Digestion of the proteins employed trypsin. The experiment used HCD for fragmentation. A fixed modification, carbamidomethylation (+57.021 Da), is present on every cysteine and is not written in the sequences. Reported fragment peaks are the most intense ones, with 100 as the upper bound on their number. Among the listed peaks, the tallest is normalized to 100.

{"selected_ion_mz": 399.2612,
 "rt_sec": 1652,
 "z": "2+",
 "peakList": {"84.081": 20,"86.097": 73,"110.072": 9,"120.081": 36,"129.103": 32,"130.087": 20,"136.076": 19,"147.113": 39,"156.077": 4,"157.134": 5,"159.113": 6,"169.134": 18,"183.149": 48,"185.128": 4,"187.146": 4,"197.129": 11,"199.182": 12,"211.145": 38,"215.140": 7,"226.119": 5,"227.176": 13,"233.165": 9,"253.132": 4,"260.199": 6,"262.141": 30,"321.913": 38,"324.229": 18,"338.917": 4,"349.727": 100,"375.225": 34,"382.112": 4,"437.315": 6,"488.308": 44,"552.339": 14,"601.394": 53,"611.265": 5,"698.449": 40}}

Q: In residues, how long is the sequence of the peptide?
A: Peptide length = 7 residues.

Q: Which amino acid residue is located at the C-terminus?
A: Lysine, i.e. K.

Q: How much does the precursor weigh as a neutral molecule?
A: From (m/z − 1.00728) × 2 we get 796.508 Da.

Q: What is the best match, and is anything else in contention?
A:
1. VPLILDK | 99%

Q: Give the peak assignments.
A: 349.727 is y6(2+) | 86.097 is L/I immonium | 601.394 is y5 | 183.149 is int. PL-28 | 488.308 is y4 | 698.449 is y6 | 147.113 is y1 | 211.145 is int. PL | 375.225 is y3 | 129.103 is y1-18 | 262.141 is y2 | 84.081 is K-17 immonium | 130.087 is y1-17 | 324.229 is int. PLI | 169.134 is a2 | 552.339 is int. PLILD | 227.176 is int. LI | 199.182 is int. LI-28 | 197.129 is b2 | 437.315 is int. PLIL

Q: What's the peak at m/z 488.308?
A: The identity of the m/z 488.308 peak is y4: the last 4 residues (ILDK), charge 1+.

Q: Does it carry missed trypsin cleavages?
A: It has none.